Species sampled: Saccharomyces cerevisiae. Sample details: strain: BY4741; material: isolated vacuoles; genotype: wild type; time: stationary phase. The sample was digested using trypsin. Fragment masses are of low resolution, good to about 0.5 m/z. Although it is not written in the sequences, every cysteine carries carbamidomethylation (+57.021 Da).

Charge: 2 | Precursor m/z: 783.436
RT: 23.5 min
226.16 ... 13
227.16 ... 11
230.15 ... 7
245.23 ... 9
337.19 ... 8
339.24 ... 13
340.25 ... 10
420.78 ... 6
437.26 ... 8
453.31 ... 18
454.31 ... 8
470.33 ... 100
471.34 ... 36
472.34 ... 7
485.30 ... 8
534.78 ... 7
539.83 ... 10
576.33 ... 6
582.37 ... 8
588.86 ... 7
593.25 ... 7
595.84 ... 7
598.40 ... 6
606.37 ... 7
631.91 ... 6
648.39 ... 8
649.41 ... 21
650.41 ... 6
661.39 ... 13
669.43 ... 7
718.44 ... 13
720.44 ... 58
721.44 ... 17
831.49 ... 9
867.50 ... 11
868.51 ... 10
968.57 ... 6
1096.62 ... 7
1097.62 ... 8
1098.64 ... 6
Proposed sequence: AIHDVLAFTQPQLL
Match probability: 0.99
Next best: none
Modifications: none; Calculated mass: 1564.8613 Da; Intensity explained: 59%; Cleavages seen: 7 of 13; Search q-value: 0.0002; From protein: Metal resistance protein YCF1 (YCF1, P39109); Protein positions: 295-308; Organism: Saccharomyces cerevisiae; Measured neutral mass: 1564.857 Da; Peptide ends: one end was not made by the enzyme; Residues the ladder does not order: A1-D4, V5-L6, P11-Q12
Interpreted peaks: 245.23: y2+, 437.26: b4+, 453.31: y4-NH3+, 470.33: y4+, 471.34: y4+ iso1, 598.40: y5+, 649.41: b6+, 650.41: b6+ iso1, 661.39: b12++, 720.44: b7+, 721.44: b7+ iso1, 867.50: b8+, 968.57: b9+, 1096.62: b10+